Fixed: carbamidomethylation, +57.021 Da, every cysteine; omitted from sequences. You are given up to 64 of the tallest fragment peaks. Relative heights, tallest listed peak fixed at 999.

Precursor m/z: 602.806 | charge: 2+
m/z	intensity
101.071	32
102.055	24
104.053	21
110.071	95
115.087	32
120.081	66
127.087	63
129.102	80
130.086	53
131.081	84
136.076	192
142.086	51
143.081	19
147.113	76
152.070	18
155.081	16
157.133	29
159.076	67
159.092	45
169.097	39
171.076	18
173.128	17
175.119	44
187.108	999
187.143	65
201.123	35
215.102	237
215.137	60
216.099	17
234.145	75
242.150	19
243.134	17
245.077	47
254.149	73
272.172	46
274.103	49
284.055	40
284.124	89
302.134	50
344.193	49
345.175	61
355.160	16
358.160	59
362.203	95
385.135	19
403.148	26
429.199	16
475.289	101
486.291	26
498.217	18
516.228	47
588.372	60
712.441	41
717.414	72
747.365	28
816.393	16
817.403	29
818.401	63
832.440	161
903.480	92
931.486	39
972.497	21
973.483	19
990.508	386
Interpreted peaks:
101.071 Imm-Q
102.055 Imm-E
129.102 y1-H2O
130.086 y1-NH3
131.081 int SA-CO
147.113 y1
159.076 int SA
187.108 a2
215.102 b2
215.137 int EL-CO
216.099 int QS
234.145 y2
242.150 int LQ
243.134 int EL
245.077 int DE
274.103 int SAD
284.124 b3-H2O
302.134 b3
344.193 y3-H2O
345.175 y3-NH3
355.160 b4-H2O
358.160 int DEL
362.203 y3
403.148 int SADE
429.199 int ADEL
475.289 y4
588.372 y5
717.414 y6
832.440 y7
903.480 y8
972.497 y9-H2O
973.483 y9-NH3
990.508 y9
Leading candidate: DVSADELLQSK, probability 99%
Modified residues: none
Bond coverage: 9 of 10
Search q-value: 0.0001
From protein: Epiplakin isoform X1 (eppk1, A0AC58HX54)
Species: Danio rerio
Observed mass: 1203.597 Da
Order not shown by the fragments: D1-V2

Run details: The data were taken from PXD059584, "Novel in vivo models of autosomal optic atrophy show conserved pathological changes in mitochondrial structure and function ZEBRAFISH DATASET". Sampled organism(s): Danio rerio. Recorded for this sample: material: larval heads. Proteolytic enzyme: trypsin. Recorded on Q Exactive. The software merged each recognised isotope cluster into one peak at charge 1.